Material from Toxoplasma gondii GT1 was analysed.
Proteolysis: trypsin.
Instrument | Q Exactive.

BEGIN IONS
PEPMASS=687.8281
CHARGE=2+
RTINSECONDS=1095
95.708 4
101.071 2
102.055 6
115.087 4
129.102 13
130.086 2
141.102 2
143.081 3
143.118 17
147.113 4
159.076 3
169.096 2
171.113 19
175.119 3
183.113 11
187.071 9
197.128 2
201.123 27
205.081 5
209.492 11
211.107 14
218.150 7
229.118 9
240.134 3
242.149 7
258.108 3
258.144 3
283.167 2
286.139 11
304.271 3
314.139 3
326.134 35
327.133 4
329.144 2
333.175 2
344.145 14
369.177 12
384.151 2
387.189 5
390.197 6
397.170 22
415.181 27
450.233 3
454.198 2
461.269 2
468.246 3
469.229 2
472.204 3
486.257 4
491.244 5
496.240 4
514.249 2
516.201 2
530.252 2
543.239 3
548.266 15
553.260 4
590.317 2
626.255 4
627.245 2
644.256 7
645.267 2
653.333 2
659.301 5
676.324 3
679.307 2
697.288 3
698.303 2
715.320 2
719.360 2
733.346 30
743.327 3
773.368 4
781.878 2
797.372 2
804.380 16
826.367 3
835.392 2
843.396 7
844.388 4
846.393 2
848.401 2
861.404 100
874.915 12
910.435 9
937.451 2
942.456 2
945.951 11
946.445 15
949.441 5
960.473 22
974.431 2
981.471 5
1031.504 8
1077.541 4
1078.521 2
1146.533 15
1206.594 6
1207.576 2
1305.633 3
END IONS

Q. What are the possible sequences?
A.
  EVDAVGAGQGTGDAK - confident

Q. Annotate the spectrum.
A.
immonium Q 101.071
a1 102.055
y1-H2O 129.102
y1-NH3 130.086
internal-AV-CO 143.118
y1 147.113
internal-GT 159.076
internal-AV 171.113
internal-DA 187.071
a2 201.123
b2-H2O 211.107
y2 218.150
b2 229.118
internal-VDA 286.139
b3-H2O 326.134
y3 333.175
b3 344.145
a4 387.189
y4 390.197
b4-H2O 397.170
b4 415.181
a5 486.257
y5 491.244
b5-H2O 496.240
b5 514.249
y6-H2O 530.252
y6 548.266
b6-H2O 553.260
y7-NH3 659.301
y7 676.324
parent-NH3(2+) 679.307
y8 733.346
y9 804.380
y10-H2O 843.396
y10 861.404
y11-H2O 942.456
y11 960.473
y12 1031.504
y13 1146.533

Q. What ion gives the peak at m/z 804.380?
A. That's y9 at m/z 804.380, in other words the last 9 residues (AGQGTGDAK), charge 1+.